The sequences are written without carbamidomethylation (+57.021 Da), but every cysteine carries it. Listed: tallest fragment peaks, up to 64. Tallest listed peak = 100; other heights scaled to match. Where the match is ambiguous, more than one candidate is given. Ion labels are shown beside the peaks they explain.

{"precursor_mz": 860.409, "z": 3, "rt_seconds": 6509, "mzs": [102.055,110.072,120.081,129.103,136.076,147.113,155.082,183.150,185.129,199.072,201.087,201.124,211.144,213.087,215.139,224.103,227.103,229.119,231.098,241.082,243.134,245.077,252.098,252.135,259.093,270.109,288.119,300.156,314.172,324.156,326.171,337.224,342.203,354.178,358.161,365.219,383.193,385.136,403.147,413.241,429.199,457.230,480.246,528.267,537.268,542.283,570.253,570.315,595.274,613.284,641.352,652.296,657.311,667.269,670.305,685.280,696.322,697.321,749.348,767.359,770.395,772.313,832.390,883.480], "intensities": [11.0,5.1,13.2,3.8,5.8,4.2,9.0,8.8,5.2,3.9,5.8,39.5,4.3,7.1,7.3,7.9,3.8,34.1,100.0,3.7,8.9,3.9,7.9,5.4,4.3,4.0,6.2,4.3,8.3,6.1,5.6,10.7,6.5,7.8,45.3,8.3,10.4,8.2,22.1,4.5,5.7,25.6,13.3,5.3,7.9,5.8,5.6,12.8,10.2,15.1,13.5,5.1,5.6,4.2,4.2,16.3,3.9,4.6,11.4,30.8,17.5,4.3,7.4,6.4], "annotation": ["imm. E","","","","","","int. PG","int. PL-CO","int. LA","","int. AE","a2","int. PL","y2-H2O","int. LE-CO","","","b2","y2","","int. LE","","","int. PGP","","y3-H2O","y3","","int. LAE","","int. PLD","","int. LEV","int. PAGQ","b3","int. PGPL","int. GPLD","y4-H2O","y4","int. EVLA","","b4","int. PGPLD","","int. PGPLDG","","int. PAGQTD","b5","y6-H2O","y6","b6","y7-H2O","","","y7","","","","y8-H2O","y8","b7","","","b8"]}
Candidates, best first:
- DLEVLAEIASSPAGQTDDPGPLDGPD (confident)
Matched intensity: 79%
Bond coverage: 13 of 25
Protein match: Protein VAC14 homolog (VAC14, Q08AM6)
Measured neutral mass: 2578.205 Da

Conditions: Biological source: Homo sapiens. Fragmentation | HCD.